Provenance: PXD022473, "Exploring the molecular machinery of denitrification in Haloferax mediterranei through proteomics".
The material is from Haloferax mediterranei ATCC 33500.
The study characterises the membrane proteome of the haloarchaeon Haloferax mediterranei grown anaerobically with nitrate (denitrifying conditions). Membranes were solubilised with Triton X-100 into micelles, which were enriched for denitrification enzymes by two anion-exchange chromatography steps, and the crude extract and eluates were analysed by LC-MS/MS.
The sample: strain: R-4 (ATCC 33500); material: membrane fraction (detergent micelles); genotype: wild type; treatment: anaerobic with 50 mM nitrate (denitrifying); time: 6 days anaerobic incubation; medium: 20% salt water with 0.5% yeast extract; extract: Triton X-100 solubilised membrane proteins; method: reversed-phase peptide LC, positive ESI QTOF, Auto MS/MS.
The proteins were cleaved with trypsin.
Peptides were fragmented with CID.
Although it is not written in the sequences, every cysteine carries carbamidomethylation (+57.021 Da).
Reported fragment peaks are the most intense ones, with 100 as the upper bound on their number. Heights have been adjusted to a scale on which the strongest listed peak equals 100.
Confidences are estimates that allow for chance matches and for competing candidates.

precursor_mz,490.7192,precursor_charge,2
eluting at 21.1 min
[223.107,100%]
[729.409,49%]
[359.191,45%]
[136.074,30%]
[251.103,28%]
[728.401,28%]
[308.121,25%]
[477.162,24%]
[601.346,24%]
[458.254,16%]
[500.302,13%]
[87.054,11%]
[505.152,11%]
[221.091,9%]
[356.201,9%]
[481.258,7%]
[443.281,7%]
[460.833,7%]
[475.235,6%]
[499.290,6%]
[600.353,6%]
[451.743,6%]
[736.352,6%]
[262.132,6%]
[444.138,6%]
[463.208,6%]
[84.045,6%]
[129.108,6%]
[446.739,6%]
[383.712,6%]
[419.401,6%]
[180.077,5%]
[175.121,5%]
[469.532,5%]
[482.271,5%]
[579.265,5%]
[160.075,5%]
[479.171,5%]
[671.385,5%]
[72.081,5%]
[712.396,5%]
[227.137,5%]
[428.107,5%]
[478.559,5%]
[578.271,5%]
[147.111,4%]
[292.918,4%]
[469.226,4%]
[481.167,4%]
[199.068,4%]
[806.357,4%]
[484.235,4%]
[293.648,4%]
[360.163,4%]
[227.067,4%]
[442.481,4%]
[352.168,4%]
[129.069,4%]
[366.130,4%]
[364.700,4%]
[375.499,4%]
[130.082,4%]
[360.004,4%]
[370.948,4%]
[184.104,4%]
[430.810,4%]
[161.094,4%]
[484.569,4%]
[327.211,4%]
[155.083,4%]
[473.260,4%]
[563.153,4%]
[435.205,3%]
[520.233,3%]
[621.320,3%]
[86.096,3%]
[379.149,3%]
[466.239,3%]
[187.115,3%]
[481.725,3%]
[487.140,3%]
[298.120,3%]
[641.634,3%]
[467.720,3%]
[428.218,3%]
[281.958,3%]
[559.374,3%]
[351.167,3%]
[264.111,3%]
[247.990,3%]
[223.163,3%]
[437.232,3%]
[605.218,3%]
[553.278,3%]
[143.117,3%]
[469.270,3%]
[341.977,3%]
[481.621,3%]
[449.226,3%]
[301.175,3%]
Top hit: EDDYVPDK (prob. 0.98)
Chemical formula: C42H61N9O18
Error: +10.6 ppm
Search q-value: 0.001
Protein match: Catalase-peroxidase (perA, I3R5Q4)
Position in protein: 158-165
Taxon: Haloferax mediterranei
Measured neutral mass: 979.424 Da
Peak assignments:
mz,ion
72.081,imm(V)
84.045,imm(E-H2O)
136.074,imm(Y)
147.111,y1
227.067,b2-H2O
359.191,y3
360.163,y6-NH3 2+
458.254,y4
505.152,b4-H2O
621.320,y5
736.352,y6